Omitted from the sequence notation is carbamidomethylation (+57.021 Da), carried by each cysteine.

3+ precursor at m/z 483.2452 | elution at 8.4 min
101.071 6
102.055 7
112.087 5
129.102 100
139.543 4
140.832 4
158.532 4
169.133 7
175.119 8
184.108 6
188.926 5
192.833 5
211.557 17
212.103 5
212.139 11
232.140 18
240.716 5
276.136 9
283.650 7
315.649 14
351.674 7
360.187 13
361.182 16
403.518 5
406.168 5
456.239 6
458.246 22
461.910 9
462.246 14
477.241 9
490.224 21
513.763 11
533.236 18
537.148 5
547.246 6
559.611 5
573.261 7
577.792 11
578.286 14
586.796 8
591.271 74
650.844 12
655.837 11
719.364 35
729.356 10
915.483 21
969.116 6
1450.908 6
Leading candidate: M(ox)KQEPVKTEEGR (secure, 99%)
PTMs: oxidation on M1; Elemental formula: C59H102N18O22S; Calculated mass: 1446.7137 Da; Precursor mass error: +0.1 ppm; Cleavages seen: 10 of 11; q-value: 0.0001; Observed mass: 1446.714 Da
Matched peaks: 591.271 = y5+; 719.364 = y6+; 458.246 = y8++; 490.224 = y4+; 915.483 = y8+; 232.140 = y2+; 533.236 = b4+; 361.182 = y3+; 315.649 = b5++; 578.286 = y10-NH3++; 462.246 = prec-CH4SO+++ isotope; 360.187 = y6++; 650.844 = y11++; 212.139 = b2-CH4SO+; 577.792 = y10-H2O++; 513.763 = y9-H2O++; 729.356 = b6+; 477.241 = prec-H2O+++; 461.910 = prec-CH4SO+++; 276.136 = b2+; 586.796 = y10++; 175.119 = y1+; 573.261 = y5-H2O+; 102.055 = immonium E; 351.674 = y6-NH3++; 101.071 = immonium Q; 112.087 = immonium R-NH3

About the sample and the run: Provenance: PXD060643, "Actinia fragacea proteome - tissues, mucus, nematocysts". The sample was taken from Actinia fragacea. Recorded for this sample: material: nematocysts; extract: SDT buffer protein extract, trypsin digest. The digesting enzyme was trypsin. Spectra from Q Exactive HF.